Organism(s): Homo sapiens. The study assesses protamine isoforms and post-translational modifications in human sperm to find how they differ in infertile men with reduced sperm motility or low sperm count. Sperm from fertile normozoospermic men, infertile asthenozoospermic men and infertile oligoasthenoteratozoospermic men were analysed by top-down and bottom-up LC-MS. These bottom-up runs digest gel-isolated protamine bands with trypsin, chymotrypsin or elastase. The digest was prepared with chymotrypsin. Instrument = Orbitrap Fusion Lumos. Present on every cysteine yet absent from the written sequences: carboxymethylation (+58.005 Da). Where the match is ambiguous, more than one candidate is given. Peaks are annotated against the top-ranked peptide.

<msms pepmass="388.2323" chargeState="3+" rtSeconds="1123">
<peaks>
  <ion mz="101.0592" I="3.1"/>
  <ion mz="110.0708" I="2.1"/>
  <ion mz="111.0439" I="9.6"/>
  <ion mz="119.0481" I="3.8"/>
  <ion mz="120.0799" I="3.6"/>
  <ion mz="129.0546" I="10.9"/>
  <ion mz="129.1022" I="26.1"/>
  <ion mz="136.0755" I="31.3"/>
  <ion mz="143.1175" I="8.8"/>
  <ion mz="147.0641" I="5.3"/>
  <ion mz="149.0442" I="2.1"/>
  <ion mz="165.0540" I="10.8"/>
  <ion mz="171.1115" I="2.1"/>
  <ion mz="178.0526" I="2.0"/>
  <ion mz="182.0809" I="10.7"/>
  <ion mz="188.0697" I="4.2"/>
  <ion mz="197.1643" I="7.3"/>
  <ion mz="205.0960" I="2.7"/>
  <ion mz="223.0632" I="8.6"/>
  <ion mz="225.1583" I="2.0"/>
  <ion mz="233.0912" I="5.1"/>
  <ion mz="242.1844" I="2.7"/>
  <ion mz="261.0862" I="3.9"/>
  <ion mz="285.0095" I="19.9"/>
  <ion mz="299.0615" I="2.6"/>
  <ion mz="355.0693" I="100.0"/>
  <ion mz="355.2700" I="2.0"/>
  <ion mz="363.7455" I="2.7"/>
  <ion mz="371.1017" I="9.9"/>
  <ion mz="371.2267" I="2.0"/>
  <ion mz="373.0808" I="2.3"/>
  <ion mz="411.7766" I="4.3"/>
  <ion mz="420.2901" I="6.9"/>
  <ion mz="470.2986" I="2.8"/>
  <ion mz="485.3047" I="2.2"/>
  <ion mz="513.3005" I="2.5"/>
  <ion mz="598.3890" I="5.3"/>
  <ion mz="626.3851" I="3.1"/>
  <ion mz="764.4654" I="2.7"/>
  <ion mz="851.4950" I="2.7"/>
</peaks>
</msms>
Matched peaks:
182.0809  y1
242.1844  b2
355.2700  b3
470.2986  b4
598.3890  b5
225.1583  b2-NH3
136.0755  imm(Y)
Proposed peptides:
- KILDKVGINY, 0.95
Modified residues: none | Chemical formula: C54H91N13O15 | Precursor mass error: -0.6 ppm | Share of listed intensity explained: 17% | Bonds covered: 5 of 9 | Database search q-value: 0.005 | Source protein: Alpha-lactalbumin (LALBA, P00711) | Residues: 113-122 | Neutral mass: 1161.675 Da | Cleavage: one end was not made by the enzyme | Order taken from the database: K1-I2, V6-N9